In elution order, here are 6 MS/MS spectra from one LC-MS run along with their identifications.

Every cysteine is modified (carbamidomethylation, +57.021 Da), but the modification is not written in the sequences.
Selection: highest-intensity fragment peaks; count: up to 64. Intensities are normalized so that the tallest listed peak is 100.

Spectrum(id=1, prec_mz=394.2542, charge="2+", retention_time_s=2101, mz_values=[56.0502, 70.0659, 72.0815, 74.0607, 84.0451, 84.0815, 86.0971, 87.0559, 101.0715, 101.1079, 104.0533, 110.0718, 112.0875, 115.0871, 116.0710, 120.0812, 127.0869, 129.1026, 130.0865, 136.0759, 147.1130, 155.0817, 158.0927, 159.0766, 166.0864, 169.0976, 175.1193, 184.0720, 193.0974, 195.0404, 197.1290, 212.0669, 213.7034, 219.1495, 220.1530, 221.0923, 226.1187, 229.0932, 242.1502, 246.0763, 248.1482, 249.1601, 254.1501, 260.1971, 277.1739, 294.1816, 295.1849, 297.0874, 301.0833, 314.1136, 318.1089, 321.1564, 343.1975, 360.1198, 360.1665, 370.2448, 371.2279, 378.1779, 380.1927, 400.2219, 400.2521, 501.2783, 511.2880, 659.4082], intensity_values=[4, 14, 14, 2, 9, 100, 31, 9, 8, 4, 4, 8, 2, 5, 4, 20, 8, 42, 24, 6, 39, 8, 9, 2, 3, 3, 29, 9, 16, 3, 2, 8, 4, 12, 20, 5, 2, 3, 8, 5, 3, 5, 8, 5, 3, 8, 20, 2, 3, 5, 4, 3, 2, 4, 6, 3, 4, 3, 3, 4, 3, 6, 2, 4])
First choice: KGTIQIK - 98%
PTMs: none; Formula: C35H66N10O10; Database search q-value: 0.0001; Measured neutral mass: 786.494 Da
Peaks accounted for:
| m/z | ion |
|---|---|
| 84.08 | imm. K-NH3 |
| 129.10 | y1-H2O |
| 147.11 | y1 |
| 86.10 | imm. L/I |
| 130.09 | y1-NH3 |
| 84.05 | imm. Q-NH3 |
| 101.07 | imm. Q |
| 260.20 | y2 |
| 371.23 | y3-NH3 |
| 659.41 | y6 |
| 101.11 | a1 |
| 400.25 | b4 |
| 370.24 | y3-H2O |
| 169.10 | b2-NH3 |
| 74.06 | imm. T |
| 511.29 | b5-NH3 |

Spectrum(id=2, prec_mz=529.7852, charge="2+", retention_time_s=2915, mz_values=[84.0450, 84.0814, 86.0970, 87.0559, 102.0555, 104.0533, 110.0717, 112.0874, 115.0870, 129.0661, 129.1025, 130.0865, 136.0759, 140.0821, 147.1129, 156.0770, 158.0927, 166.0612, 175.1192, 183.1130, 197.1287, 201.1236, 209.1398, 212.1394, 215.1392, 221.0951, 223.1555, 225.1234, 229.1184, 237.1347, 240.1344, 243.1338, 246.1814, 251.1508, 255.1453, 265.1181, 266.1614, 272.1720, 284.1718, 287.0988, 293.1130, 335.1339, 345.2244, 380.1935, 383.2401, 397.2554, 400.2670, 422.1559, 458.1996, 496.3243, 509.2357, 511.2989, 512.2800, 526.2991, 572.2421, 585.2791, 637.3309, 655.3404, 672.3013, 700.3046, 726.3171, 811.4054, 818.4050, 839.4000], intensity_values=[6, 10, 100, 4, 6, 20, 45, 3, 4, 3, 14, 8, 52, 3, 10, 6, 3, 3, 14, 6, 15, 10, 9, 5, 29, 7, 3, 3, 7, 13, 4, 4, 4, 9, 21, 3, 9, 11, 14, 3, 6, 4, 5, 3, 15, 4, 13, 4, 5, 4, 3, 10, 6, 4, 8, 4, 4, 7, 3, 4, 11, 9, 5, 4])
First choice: IDNGYIHVK - 99%
PTMs: none; Formula: C48H75N13O14; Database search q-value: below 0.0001; Measured neutral mass: 1057.556 Da
Peaks accounted for:
| m/z | ion |
|---|---|
| 86.10 | imm. L/I |
| 136.08 | imm. Y |
| 110.07 | imm. H |
| 383.24 | y3 |
| 129.10 | y1-H2O |
| 84.08 | imm. K-NH3 |
| 201.12 | a2 |
| 147.11 | y1 |
| 130.09 | y1-NH3 |
| 229.12 | b2 |
| 496.32 | y4 |
| 246.18 | y2 |
| 335.13 | internal NGY |
| 87.06 | imm. N |
| 287.10 | internal DNG |

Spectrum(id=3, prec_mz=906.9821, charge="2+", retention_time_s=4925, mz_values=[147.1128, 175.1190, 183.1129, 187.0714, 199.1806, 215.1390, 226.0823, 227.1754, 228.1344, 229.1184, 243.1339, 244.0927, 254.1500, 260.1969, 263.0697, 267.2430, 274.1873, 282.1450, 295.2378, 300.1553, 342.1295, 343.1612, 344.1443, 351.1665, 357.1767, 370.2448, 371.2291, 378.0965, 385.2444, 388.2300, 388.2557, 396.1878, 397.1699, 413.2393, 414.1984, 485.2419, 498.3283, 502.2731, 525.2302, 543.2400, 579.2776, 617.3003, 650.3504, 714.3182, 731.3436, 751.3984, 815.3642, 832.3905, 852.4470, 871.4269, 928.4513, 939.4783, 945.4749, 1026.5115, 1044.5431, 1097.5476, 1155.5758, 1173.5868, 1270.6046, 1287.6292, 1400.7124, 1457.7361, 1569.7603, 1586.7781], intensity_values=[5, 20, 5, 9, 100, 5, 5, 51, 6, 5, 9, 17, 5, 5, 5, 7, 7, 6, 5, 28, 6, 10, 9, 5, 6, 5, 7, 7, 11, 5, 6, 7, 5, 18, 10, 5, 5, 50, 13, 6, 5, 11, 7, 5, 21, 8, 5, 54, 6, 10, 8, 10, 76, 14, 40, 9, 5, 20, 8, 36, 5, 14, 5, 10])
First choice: IIEGLNEVLTNDNNVR - 90%
PTMs: none; Formula: C76H129N23O28; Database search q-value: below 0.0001; Organism: Staphylococcus aureus; Measured neutral mass: 1811.950 Da
Peaks accounted for:
| m/z | ion |
|---|---|
| 199.18 | a2 |
| 945.47 | y8 |
| 832.39 | y7 |
| 227.18 | b2 |
| 502.27 | y4 |
| 1044.54 | y9 |
| 1287.63 | y11 |
| 300.16 | internal IEG |
| 731.34 | y6 |
| 1173.59 | y10 |
| 175.12 | y1 |
| 413.24 | b4 |
| 244.09 | internal NE |
| 1457.74 | y13 |
| 385.24 | a4 |
| 617.30 | y5 |
| 1586.78 | y14 |
| 343.16 | internal NEV |
| 414.20 | internal EGLN |
| 243.13 | internal IE |
| 187.07 | internal EG |
| 751.40 | b7-H2O |
| 928.45 | y8-NH3 |
| 1270.60 | y11-NH3 |
| 274.19 | y2 |
| 357.18 | internal LNE |
| 282.15 | internal IEG-H2O |
| 228.13 | internal LN |
| 1155.58 | y10-H2O |
| 226.08 | internal NE-H2O |
| 1569.76 | y14-NH3 |
| 388.23 | y3 |
| 1400.71 | y12 |
| 815.36 | y7-NH3 |
| 215.14 | internal LT |
| 714.32 | y6-NH3 |
| 485.24 | y4-NH3 |
| 229.12 | internal EV |

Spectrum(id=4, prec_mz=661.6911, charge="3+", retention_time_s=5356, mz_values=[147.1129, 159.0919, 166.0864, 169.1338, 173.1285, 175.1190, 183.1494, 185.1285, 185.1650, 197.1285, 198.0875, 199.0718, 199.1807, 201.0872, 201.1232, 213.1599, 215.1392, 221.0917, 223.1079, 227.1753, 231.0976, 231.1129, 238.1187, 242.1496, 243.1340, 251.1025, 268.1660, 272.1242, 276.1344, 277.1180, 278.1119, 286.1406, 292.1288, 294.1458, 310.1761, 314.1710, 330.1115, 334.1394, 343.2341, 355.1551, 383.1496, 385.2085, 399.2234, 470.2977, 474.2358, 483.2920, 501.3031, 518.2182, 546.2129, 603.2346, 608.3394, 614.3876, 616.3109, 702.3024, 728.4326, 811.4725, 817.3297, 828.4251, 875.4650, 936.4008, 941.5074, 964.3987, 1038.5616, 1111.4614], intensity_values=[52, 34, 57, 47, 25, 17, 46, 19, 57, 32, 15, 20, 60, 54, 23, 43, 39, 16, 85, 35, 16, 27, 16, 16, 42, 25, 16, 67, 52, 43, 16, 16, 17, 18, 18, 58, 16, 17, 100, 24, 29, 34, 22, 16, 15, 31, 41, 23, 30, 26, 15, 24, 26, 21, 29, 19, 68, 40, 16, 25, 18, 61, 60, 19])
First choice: VIIEYNNVPIGYGQIYK - 90%
PTMs: none; Formula: C94H143N21O26; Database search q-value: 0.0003; Measured neutral mass: 1982.051 Da
Peaks accounted for:
| m/z | ion |
|---|---|
| 1038.56 | y9 |
| 185.17 | a2 |
| 147.11 | y1 |
| 213.16 | b2 |
| 828.43 | y7 |
| 310.18 | y2 |
| 941.51 | y8 |
| 608.34 | y5 |

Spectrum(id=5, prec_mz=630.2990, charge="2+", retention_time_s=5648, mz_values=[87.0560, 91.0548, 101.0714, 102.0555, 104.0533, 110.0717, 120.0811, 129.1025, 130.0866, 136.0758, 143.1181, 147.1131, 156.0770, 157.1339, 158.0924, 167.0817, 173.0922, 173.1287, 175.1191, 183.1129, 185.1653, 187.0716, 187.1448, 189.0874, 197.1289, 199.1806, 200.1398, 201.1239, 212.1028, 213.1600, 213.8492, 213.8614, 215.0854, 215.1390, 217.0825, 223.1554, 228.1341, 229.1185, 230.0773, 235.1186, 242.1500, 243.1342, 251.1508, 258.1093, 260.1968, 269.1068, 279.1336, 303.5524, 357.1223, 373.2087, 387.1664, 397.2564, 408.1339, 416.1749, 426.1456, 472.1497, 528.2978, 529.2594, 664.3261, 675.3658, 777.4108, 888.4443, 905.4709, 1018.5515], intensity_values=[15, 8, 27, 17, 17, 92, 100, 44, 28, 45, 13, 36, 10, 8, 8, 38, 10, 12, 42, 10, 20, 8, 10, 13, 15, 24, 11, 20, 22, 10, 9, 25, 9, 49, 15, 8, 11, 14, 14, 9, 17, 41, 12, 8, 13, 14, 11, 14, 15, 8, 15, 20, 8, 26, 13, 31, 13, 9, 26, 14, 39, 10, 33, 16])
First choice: [-17.0265]-QMNDLFMHLK - 99%
PTMs: cyclisation to pyroglutamate on the N-terminus; Formula: C56H86N14O15S2; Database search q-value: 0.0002; Measured neutral mass: 1258.583 Da
Peaks accounted for:
| m/z | ion |
|---|---|
| 120.08 | imm. F |
| 110.07 | imm. H |
| 129.10 | y1-H2O |
| 147.11 | y1 |
| 472.15 | b4 |
| 130.09 | y1-NH3 |
| 101.07 | imm. Q |
| 416.17 | internal FMH |
| 397.26 | y3 |
| 104.05 | imm. M |
| 87.06 | imm. N |
| 357.12 | b3 |
| 675.37 | y5 |
| 528.30 | y4 |
| 260.20 | y2 |
| 529.26 | internal LFMH |
| 215.09 | a2 |

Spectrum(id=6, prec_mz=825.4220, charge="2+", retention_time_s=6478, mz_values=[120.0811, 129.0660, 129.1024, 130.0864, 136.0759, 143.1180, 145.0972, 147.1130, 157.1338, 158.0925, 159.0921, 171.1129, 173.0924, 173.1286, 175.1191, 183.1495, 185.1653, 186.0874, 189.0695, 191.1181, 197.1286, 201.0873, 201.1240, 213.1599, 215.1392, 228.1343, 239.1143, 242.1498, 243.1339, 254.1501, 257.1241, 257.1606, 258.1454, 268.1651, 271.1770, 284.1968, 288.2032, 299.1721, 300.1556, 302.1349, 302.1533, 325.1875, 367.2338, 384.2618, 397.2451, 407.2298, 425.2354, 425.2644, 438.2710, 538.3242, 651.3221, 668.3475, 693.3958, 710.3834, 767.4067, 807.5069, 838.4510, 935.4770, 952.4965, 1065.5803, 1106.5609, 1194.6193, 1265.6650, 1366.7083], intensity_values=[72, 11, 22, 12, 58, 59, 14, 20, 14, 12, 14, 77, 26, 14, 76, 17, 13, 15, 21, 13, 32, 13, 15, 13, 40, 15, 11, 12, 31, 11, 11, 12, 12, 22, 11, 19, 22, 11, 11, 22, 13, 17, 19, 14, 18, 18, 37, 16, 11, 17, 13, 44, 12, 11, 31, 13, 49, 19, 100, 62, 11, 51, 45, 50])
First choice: GMIELFEHTFGLQK - 90%
PTMs: none; Formula: C76H116N18O21S; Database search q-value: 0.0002; Measured neutral mass: 1648.829 Da
Peaks accounted for:
| m/z | ion |
|---|---|
| 120.08 | imm. F |
| 129.10 | y1-H2O |
| 189.07 | b2 |
| 147.11 | y1 |
| 302.15 | b3 |
| 130.09 | y1-NH3 |
| 257.16 | y2-H2O |
| 693.40 | y6 |
| 258.15 | y2-NH3 |
| 1106.56 | y9 |

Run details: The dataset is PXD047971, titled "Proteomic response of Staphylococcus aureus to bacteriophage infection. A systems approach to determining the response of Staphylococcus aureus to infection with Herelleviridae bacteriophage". This one is from Staphylococcus aureus. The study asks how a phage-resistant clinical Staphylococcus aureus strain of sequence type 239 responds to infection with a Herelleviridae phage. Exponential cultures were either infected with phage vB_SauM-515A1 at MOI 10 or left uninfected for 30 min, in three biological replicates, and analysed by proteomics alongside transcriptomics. Sample details: strain: SA191REV (sequence type 239); material: cells; medium: LB. Proteins were cut into peptides with trypsin. These spectra were measured on Q Exactive HF.